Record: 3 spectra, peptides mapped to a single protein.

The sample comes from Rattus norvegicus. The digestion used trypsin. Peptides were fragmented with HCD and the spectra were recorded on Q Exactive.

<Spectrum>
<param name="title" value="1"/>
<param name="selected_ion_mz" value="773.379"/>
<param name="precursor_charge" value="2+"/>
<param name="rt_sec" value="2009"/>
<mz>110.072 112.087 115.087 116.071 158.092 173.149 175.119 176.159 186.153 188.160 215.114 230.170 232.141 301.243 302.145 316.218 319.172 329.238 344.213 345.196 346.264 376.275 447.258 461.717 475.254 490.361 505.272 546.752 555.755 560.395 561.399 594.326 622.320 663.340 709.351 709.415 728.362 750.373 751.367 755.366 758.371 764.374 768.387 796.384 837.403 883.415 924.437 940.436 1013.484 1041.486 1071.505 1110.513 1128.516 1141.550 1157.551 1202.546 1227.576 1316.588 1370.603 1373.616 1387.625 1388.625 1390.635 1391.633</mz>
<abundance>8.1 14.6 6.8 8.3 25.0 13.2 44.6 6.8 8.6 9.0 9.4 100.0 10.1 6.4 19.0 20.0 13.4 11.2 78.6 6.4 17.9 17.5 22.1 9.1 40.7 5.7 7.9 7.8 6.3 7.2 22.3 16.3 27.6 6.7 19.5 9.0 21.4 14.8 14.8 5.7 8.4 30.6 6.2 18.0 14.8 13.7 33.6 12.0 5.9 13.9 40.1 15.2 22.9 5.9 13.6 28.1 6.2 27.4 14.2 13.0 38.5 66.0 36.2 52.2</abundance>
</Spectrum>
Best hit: (+229.16)-NMFSSSGTSVSGR
Chance of being right: 0.99
Lower-ranked matches: nothing close
Labelled peaks: 175.119 (y1), 232.141 (y2), 319.172 (y3), 505.272 (y5), 663.340 (y7), 750.373 (y8), 837.403 (y9), 924.437 (y10), 1071.505 (y11), 1202.546 (y12), 344.213 (b1), 475.254 (b2), 622.320 (b3), 709.351 (b4), 796.384 (b5), 883.415 (b6), 940.436 (b7), 1041.486 (b8), 1128.516 (b9), 1227.576 (b10), 158.092 (y1-NH3), 215.114 (y2-NH3), 302.145 (y3-NH3), 1110.513 (b9-H2O), 316.218 (a1), 447.258 (a2), 594.326 (a3), 768.387 (a5), 1013.484 (a8), 764.374 (p-H2O 2+), 112.087 (imm(R-NH3)), 230.170 (whole tag)

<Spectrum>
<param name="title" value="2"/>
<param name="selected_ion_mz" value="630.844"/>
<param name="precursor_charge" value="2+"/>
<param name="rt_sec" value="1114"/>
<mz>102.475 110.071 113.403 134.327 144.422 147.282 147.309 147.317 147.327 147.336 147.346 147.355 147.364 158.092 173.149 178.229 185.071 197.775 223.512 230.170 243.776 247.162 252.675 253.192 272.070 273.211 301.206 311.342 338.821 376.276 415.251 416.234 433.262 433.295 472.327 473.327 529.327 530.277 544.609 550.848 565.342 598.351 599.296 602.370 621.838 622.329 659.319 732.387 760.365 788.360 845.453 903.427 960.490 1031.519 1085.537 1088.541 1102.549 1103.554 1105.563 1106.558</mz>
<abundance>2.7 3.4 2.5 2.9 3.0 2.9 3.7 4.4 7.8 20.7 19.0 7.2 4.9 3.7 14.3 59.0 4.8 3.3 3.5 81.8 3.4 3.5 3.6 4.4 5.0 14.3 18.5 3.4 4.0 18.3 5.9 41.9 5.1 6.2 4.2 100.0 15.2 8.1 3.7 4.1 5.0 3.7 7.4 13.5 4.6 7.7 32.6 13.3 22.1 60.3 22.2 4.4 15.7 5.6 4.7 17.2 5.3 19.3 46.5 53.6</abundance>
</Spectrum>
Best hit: (+229.16)-ADNEEPK(+229.16)
Chance of being right: 0.99
Lower-ranked matches: nothing close
Labelled peaks: 376.276 (y1), 473.327 (y2), 602.370 (y3), 845.453 (y5), 960.490 (y6), 301.206 (b1), 416.234 (b2), 530.277 (b3), 659.319 (b4), 788.360 (b5), 273.211 (a1), 760.365 (a5), 621.838 (p-H2O 2+), 622.329 (p-NH3 2+), 230.170 (whole tag)

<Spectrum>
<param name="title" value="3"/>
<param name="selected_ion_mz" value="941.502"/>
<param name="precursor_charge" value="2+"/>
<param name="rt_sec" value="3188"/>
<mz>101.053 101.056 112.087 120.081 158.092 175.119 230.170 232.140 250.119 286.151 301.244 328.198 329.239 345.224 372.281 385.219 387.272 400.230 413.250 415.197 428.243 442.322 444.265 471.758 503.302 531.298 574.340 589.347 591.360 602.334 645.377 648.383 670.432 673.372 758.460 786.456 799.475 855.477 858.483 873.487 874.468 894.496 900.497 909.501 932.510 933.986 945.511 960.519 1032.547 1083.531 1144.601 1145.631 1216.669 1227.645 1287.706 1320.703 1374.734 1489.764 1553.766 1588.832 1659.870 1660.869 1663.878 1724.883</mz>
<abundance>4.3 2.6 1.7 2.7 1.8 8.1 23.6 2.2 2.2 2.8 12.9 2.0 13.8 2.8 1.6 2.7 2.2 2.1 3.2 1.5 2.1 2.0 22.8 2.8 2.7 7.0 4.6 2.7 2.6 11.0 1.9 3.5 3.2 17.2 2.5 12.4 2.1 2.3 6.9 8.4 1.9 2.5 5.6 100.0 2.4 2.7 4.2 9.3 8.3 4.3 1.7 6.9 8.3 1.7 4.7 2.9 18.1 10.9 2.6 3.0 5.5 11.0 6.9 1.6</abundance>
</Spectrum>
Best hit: (+229.16)-VDSAALSSPSM(+15.99)FVLGR
Chance of being right: 0.99
Lower-ranked matches: nothing close
Labelled peaks: 175.119 (y1), 232.140 (y2), 345.224 (y3), 591.360 (y5), 1553.766 (y15), 329.239 (b1), 444.265 (b2), 531.298 (b3), 602.334 (b4), 673.372 (b5), 786.456 (b6), 873.487 (b7), 960.519 (b8), 1144.601 (b10), 158.092 (y1-NH3), 328.198 (y3-NH3), 574.340 (y5-NH3), 858.483 (y8-CH4SO), 945.511 (y9-CH4SO), 1032.547 (y10-CH4SO), 1145.631 (y11-CH4SO), 1216.669 (y12-CH4SO), 1287.706 (y13-CH4SO), 1374.734 (y14-CH4SO), 1489.764 (y15-CH4SO), 855.477 (b7-H2O), 1227.645 (b11-CH4SO), 301.244 (a1), 503.302 (a3), 645.377 (a5), 758.460 (a6), 909.501 (p-CH4SO 2+), 112.087 (imm(R-NH3)), 120.081 (imm(F)), 230.170 (whole tag)

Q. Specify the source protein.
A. Nuclear pore complex protein Nup153 (Nup153, P49791).

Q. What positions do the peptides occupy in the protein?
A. VDSAALSSPSMFVLGR (1080-1095), ADNEEPK (1115-1121), NMFSSSGTSVSGR (1446-1458).

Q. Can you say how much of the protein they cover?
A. Of the 1468 residues in the protein, the peptides cover 36, or 2%.